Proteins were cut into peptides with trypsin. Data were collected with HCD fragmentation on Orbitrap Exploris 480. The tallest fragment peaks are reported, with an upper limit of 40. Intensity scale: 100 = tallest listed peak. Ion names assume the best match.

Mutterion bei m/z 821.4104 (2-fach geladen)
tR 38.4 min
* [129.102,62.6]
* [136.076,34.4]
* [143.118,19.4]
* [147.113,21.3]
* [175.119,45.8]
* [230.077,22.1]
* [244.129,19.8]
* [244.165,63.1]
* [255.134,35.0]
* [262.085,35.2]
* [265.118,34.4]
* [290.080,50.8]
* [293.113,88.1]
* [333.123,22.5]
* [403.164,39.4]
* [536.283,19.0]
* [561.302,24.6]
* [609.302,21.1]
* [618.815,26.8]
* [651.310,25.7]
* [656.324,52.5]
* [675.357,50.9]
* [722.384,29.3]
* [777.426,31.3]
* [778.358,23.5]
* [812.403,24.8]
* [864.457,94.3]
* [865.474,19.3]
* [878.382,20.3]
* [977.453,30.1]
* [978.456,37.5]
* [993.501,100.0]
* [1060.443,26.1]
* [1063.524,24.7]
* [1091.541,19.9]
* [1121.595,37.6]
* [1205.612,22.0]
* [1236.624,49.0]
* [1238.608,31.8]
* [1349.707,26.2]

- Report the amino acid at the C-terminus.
  Arginine, symbol R.

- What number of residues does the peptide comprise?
  Peptide length = 14 residues.

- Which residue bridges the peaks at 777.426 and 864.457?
  The two peaks differ by 87.031; this matches serine (S), residue mass 87.032.

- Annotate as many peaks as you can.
  - y1 +R, 175.119
- y4 +FVD, 536.283
- y7 +GAL, 777.426
- y8 +S, 864.457
- y9 +E, 993.501
- y10 +K, 1121.595
- y10^2+, 561.302
- y11 +D, 1236.624
- y11^2+, 618.815
- y12 +I, 1349.707
- y12^2+, 675.357
- b2 +YE, 293.113
- b6, 778.358
- a2, 265.118
- precursor-H2O^2+, 812.403
- internal DK, 244.129
- Imm-Y, 136.076

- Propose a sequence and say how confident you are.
  1) YEIDKESGALFVDR [0.99]

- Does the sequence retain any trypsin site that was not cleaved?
  1 left uncut: after K5.